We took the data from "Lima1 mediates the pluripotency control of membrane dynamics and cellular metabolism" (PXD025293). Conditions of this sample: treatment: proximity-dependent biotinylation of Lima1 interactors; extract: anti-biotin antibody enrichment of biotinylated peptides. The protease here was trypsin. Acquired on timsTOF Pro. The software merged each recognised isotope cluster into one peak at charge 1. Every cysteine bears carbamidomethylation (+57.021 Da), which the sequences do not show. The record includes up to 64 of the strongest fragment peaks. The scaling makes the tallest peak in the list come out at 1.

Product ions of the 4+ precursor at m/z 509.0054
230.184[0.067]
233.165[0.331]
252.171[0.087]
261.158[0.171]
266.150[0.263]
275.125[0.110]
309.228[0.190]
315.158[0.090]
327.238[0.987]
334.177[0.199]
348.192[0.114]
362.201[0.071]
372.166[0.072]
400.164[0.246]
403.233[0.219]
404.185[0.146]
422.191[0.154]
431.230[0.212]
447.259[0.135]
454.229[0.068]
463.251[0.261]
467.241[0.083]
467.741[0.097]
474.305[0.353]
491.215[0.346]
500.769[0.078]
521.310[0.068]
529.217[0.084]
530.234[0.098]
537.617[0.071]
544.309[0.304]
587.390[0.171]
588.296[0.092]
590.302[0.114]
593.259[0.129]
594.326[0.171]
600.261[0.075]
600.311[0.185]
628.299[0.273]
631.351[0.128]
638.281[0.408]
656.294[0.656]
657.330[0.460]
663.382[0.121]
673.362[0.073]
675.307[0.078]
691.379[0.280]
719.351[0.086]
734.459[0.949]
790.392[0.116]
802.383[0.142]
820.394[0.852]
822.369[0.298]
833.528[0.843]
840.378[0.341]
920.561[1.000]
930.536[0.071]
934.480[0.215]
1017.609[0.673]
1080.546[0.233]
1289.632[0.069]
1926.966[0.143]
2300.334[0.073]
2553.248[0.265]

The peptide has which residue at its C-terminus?
K = lysine.

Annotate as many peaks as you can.
ion	m/z
y(8)+	820.394
b(5)+	656.294
y(7)+	657.330
b(5)-H2O+	638.281
b(4)-H2O+	491.215
b(7)+	840.378
b(7)-H2O+	822.369
a(5)+	628.299
y(5)+	463.251
y(10)+	1080.546
int. IYG	334.177
y(6)+	600.311
b(3)+	422.191
b(3)-H2O+	404.185
y(8)-H2O+	802.383
int. SIF	348.192
b(2)+	275.125
y(9)++ 13C	467.741
y(9)++	467.241
int. HFS	372.166
y(4)+	362.201

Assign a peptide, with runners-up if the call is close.
HHFSFPSIFIYGHTASGK 0.99

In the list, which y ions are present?
y4, y5, y6, y7, y8, y9 and y10.